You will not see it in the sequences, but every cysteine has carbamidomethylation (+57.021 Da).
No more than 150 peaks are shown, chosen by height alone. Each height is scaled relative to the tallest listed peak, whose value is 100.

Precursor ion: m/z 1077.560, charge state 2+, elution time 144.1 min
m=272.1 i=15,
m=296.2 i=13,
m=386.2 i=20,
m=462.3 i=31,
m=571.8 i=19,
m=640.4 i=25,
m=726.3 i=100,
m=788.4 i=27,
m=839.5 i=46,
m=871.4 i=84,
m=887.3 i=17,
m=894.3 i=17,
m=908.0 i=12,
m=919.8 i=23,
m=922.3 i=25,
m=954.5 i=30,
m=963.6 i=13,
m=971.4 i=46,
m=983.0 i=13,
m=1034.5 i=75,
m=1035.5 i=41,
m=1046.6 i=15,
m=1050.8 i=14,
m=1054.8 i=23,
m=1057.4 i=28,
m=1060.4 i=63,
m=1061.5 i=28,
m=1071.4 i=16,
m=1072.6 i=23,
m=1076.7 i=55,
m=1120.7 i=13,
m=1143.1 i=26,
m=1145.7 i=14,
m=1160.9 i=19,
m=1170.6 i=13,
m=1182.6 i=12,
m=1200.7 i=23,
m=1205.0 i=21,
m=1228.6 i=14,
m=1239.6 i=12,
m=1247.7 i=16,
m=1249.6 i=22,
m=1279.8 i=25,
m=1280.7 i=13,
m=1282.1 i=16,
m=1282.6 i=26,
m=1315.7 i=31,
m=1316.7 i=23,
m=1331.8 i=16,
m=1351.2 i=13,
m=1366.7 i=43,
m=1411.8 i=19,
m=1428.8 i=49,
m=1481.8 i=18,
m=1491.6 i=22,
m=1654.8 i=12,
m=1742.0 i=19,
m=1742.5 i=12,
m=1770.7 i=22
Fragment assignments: 272.1: y2+; 726.3: y6+; 839.5: y7+; 954.5: y8+; 1182.6: y10+; 1279.8: y11+; 640.4: y11++; 1366.7: y12+; 1481.8: y13+; 1742.0: y15+; 871.4: y15++; 922.3: y16++; 971.4: y17++; 788.4: b7+; 1200.7: b11+; 1315.7: b12+; 1428.8: b13+; 1654.8: b15+; 1280.7: y11+ M+1; 1316.7: b12+ M+1
Sequence: IVVTPYDSPEVDLPEDIPR (almost certain, 99%)
Elemental formula: C97H152N22O33; Cleavages seen: 12 of 18; Source protein: 3-deoxy-manno-octulosonate cytidylyltransferase (kdsB, S7U0T5); Location: 219-237; Taxon: Desulfococcus multivorans; Measured neutral mass: 2153.105 Da; Residues whose order the peaks leave open: I1-V2, P5-Y6, E10-V11, P14-E15, D16-I17, P18-R19

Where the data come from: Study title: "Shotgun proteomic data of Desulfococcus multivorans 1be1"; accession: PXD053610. The sample derives from Desulfococcus multivorans DSM 2059. Proteogenomic study of how Desulfobacteraceae sulfate-reducing bacteria achieve nutritional versatility. Desulfococcus multivorans 1be1 was grown on many single substrates (17 conditions), and whole-cell soluble proteomes from three biological replicates per substrate were profiled by shotgun LC-MS/MS to find substrate-specific and constitutive proteins. Conditions of this sample: strain: 1be1 (DSM 2059); material: cells; extract: whole-cell lysate, tryptic digest (soluble proteins, shotgun). Digestion enzyme: trypsin. Instrument used: Bruker Daltonics amaZon series. Expect fragment mass errors of up to 0.5 m/z.